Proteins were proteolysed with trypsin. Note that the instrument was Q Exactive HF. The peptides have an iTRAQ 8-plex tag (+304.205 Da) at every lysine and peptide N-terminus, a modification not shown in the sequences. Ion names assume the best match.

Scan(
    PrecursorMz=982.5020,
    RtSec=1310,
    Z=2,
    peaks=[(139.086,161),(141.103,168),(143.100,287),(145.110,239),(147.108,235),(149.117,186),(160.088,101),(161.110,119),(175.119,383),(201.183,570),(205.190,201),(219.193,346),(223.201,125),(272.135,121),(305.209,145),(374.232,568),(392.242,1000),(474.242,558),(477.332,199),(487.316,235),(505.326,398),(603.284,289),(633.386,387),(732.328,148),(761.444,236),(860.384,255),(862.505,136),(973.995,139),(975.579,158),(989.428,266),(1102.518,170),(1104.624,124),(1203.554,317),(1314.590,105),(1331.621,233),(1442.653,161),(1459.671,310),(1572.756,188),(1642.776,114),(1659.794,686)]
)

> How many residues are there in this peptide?
It has 14 residues.

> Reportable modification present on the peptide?
None to report.

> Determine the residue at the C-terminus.
R (arginine).

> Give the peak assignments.
b1 = 392.242, y4 = 474.242, b2 = 505.326, b3 = 633.386, y1 = 175.119, y10 = 1203.554, y12 = 1459.671, y5 = 603.284, y8 = 989.428, y7 = 860.384, b4 = 761.444, b2-H2O = 487.316, y11 = 1331.621, a2 = 477.332, y13 = 1572.756, y9 = 1102.518, y12-NH3 = 1442.653, b6 = 975.579, y6 = 732.328, p-NH3 2+ = 973.995, b5 = 862.505, b7 = 1104.624, y2-NH3 = 272.135, y11-NH3 = 1314.590

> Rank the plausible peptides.
SIQQTIEQEEGQNR, probability 99%

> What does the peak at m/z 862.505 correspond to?
At m/z 862.505 the ion is b5, which denotes the first 5 residues (SIQQT), charge 1+.

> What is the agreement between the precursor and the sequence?
The theoretical value, m/z 982.5030, yields a relative error of -1.0 ppm.

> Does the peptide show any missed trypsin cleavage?
The peptide contains none.

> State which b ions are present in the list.
b1, b2, b3, b4, b5, b6 and b7.